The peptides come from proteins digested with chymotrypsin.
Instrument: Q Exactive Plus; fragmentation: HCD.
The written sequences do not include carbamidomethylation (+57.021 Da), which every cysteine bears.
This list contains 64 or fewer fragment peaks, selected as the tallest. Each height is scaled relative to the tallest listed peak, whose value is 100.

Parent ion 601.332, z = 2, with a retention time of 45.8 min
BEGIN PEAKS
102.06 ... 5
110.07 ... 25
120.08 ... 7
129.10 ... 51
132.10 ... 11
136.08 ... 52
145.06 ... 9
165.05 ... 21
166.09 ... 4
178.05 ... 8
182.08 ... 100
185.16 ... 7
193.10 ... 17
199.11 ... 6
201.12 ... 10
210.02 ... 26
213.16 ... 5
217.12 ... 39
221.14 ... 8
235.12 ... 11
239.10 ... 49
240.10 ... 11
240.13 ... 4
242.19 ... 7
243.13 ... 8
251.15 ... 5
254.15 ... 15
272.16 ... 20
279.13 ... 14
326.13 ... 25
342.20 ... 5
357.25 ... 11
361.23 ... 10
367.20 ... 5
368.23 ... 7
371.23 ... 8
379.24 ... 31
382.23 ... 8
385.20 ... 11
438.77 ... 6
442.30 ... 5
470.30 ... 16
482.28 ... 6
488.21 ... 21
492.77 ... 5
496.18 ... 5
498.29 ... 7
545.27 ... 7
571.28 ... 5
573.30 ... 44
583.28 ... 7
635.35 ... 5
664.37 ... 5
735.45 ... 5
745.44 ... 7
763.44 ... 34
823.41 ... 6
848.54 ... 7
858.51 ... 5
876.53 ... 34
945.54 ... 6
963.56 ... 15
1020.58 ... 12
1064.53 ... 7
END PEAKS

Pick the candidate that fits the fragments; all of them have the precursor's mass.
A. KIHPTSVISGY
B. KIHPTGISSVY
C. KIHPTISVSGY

A; KIHPTSVISGY.

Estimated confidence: 0.99
Annotation: imm H at 110.07; imm Y at 136.08; internal SG at 145.06; y1 at 182.08; internal VI-CO at 185.16; internal PT at 199.11; internal IS at 201.12; internal VI at 213.16; internal HP at 235.12; y2 at 239.10; b2 at 242.19; internal IH at 251.15; y3 at 326.13; b3-H2O at 361.23; b3 at 379.24; b7(2+) at 382.23; internal PTSV at 385.20; b8(2+) at 438.77; b9(2+) at 482.28; internal PTSVI at 498.29; b6 at 664.37; a7 at 735.45; b7-H2O at 745.44; b7 at 763.44; a8 at 848.54; b8-H2O at 858.51; b8 at 876.53; b9 at 963.56; b10 at 1020.58